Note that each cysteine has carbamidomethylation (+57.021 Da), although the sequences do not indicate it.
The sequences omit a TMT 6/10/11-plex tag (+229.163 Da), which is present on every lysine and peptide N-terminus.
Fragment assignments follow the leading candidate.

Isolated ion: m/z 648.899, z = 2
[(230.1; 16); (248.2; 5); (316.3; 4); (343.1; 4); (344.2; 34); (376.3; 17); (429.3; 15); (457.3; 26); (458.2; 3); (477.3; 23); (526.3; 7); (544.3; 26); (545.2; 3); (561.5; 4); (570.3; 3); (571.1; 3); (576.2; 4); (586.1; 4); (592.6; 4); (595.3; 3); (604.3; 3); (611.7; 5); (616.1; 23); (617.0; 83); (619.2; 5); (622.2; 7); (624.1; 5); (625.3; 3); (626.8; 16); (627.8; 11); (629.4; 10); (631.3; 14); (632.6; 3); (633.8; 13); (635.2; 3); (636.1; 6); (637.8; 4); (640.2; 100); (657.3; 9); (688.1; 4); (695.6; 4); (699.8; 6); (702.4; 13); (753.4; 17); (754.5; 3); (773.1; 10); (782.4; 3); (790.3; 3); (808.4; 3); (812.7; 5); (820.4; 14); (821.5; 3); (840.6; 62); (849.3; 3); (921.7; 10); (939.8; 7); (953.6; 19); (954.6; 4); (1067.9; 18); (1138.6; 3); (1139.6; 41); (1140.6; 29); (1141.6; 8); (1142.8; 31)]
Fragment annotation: y1 +K at 376.3; y2 +T at 477.3; y4 +IY at 753.4; y5 +S at 840.6; y6 +I at 953.6; b1 +N at 344.2; b2 +I at 457.3; b3 +S at 544.3; b4 +I at 657.3; b5 +Y at 820.4; b3-H2O at 526.3; a1 at 316.3; a2 at 429.3; a4 at 629.4; precursor-H2O^2+ at 640.2; b2 13C at 458.2; b3 13C at 545.2; y4 13C at 754.5; b5 13C at 821.5; y6 13C at 954.6
Possible identities:
1) NISIYTK (0.99)
Calculated monoisotopic mass: 1295.7855 Da | Backbone bonds with an ion: 6 of 6 | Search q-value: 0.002 | Source protein: Transcobalamin-1 (TCN1, P20061) | Protein positions: 216-222 | Measured neutral mass: 1295.783 Da

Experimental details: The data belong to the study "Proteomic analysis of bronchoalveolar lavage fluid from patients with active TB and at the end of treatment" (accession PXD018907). The sample is from Homo sapiens. BALF supernatant filtered, concentrated, albumin/IgG depleted, acetone precipitated, FASP trypsin digestion, TMT 10-plex labelling, pooled, C18 StageTip high-pH fractionation (10 fractions); nanoLC C18, Orbitrap Fusion Lumos, positive DDA SPS-MS3. Sample conditions: material: bronchoalveolar lavage fluid supernatant; mixed groups: active TB pretreatment and end of treatment in one TMT set; extract: albumin and IgG depleted, C18 StageTip fractionated peptides; fraction: fraction 8. Digestion enzyme: trypsin. Peptides were fragmented with CID and the spectra were recorded on Orbitrap Fusion Lumos. Fragment tolerance: 0.5 m/z.